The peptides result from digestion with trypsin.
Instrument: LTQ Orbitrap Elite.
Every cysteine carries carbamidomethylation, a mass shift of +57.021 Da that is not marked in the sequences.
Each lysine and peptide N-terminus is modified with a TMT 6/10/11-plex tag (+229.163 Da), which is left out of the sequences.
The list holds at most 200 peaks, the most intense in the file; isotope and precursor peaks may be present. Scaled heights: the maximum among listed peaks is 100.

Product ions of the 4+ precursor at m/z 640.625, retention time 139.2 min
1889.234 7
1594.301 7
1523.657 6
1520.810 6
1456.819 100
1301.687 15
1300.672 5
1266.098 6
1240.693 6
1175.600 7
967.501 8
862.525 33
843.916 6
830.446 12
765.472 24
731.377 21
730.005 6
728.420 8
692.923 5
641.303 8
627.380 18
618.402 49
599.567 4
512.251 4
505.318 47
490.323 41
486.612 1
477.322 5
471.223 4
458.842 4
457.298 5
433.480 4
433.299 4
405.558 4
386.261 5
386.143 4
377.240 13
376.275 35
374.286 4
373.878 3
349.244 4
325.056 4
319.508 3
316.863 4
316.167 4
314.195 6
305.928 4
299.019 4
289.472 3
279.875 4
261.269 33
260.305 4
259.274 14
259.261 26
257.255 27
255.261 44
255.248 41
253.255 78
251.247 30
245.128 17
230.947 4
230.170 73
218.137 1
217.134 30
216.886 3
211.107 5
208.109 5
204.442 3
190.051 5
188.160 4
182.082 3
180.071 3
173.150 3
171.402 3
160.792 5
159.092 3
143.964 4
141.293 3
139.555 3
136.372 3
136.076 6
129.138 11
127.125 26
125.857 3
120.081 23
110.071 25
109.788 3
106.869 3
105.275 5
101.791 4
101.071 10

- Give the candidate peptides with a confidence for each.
  FLHVKEEDIQPFLEK [99%]

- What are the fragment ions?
  101.071 immonium Q, 110.071 immonium H, 120.081 immonium F, 127.125 tag reporter, 129.138 tag reporter, 230.170 whole tag, 314.195 b3++, 349.244 a1, 376.275 y1, 377.240 b1, 490.323 b2, 505.318 y2, 618.402 y3, 627.380 b3, 728.420 y14+++, 731.377 internal KEED, 765.472 y4, 862.525 y5, 1456.819 b8

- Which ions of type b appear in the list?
  b1, b2, b3 and b8.